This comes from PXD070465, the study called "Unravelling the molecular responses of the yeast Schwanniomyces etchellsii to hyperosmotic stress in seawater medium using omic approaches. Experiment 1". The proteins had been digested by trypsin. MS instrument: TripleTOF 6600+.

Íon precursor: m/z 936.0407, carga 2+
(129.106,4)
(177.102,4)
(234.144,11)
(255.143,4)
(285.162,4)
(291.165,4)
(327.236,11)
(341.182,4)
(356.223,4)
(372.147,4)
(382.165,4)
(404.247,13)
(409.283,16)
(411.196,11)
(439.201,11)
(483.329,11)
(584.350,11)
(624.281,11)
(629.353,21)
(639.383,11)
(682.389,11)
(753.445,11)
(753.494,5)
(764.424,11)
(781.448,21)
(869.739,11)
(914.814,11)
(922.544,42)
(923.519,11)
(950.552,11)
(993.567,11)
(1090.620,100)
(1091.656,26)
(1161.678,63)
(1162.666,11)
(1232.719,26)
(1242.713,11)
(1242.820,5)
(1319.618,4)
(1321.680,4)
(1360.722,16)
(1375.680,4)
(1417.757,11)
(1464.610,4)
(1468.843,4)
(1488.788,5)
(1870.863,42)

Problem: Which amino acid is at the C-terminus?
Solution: K (lysine).

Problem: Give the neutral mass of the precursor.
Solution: A neutral mass of 1870.067 Da follows from (m/z − 1.00728) × 2.

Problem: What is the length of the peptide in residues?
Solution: Residue count: 21.

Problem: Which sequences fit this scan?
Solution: LIVGAGQAAPAPPVGPALGSK
Certainty: 99%

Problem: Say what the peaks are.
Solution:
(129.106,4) [unassigned]
(177.102,4) [unassigned]
(234.144,11) [y2]
(255.143,4) [unassigned]
(285.162,4) [unassigned]
(291.165,4) [y3]
(327.236,11) [unassigned]
(341.182,4) [unassigned]
(356.223,4) [unassigned]
(372.147,4) [unassigned]
(382.165,4) [unassigned]
(404.247,13) [y4]
(409.283,16) [unassigned]
(411.196,11) [unassigned]
(439.201,11) [unassigned]
(483.329,11) [unassigned]
(584.350,11) [unassigned]
(624.281,11) [unassigned]
(629.353,21) [y7]
(639.383,11) [b7]
(682.389,11) [unassigned]
(753.445,11) [unassigned]
(753.494,5) [unassigned]
(764.424,11) [b9-NH3]
(781.448,21) [b9]
(869.739,11) [unassigned]
(914.814,11) [unassigned]
(922.544,42) [y10]
(923.519,11) [unassigned]
(950.552,11) [unassigned]
(993.567,11) [y11]
(1090.620,100) [y12]
(1091.656,26) [unassigned]
(1161.678,63) [y13]
(1162.666,11) [unassigned]
(1232.719,26) [y14]
(1242.713,11) [b14]
(1242.820,5) [unassigned]
(1319.618,4) [unassigned]
(1321.680,4) [unassigned]
(1360.722,16) [unassigned]
(1375.680,4) [unassigned]
(1417.757,11) [y16]
(1464.610,4) [unassigned]
(1468.843,4) [unassigned]
(1488.788,5) [y17]
(1870.863,42) [unassigned]